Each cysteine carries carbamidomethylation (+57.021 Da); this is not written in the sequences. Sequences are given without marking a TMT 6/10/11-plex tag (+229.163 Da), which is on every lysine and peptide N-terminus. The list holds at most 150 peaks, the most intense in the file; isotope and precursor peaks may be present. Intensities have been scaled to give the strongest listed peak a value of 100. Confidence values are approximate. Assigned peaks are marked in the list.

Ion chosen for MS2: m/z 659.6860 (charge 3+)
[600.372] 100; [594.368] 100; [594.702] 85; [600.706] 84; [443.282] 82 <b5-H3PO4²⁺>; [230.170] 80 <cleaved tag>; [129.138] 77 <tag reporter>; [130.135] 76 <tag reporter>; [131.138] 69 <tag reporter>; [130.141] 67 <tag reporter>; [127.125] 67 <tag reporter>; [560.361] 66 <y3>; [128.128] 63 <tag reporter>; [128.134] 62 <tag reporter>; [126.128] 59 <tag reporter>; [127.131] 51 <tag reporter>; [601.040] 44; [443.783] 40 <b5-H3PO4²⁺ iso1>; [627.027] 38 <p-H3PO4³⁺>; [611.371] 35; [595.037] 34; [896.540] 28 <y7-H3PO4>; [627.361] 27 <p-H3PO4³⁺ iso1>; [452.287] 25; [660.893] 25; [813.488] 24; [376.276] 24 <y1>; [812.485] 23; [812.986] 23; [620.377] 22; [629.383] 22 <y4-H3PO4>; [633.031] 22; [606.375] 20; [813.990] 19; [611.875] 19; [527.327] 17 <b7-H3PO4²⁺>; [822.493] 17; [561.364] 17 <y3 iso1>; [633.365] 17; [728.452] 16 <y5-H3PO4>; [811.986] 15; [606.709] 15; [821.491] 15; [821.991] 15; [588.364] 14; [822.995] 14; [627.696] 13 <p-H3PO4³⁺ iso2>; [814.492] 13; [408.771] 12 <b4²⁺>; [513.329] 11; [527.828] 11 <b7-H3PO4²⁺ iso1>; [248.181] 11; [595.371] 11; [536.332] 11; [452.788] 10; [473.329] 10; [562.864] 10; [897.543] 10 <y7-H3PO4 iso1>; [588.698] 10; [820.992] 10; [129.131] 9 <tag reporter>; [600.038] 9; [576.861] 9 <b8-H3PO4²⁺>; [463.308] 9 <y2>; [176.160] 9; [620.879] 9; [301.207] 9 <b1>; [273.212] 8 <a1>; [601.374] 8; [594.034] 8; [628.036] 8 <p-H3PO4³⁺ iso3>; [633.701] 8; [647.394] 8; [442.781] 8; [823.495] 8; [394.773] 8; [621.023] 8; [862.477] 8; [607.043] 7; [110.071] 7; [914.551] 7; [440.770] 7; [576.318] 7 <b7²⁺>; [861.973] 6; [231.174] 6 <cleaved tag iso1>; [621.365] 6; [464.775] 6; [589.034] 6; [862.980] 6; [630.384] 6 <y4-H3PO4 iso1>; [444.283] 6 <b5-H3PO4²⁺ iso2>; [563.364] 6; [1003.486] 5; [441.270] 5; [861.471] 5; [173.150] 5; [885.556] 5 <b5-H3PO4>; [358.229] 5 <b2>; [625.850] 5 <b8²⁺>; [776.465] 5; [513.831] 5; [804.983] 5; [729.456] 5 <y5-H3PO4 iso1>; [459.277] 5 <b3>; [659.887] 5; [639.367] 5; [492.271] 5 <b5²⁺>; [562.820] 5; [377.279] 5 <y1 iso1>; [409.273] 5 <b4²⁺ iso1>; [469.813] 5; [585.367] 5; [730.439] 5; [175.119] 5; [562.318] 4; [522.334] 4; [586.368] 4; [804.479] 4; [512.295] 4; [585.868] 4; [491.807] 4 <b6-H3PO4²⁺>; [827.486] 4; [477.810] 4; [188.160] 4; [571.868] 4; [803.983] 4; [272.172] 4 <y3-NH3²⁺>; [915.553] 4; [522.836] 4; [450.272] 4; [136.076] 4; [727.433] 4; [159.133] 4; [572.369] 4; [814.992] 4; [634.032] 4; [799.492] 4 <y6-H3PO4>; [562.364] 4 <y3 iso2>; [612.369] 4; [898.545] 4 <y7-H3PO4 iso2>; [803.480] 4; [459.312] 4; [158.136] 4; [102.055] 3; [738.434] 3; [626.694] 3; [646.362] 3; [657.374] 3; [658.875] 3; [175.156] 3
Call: AGTKS[+79.9663]PAVS[+79.9663]PSK, 99%
Modified residues: phosphorylation on S5 and phosphorylation on S9; Molecular formula: C72[13C]12H146N17[15N]3O29P2; Monoisotopic mass: 1976.0353 Da; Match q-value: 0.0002; From protein: Beta-adducin (Add2, Q05764); Protein's organism: Rattus norvegicus; Observed mass: 1976.036 Da; Order taken from the database: P6-A7

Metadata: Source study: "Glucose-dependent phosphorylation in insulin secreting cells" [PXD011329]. organism=Rattus norvegicus. Experimental condition: strain: INS-1E; material: cell lysate; medium: Krebs-Ringer bicarbonate HEPES buffer; extract: TiO2 phosphopeptide-enriched; multiplexed conditions: high glucose 16.7 mM and low glucose 2.5 mM at 5, 30 and 60 min. For digestion, trypsin was used. For these measurements the instrument was LTQ Orbitrap Elite.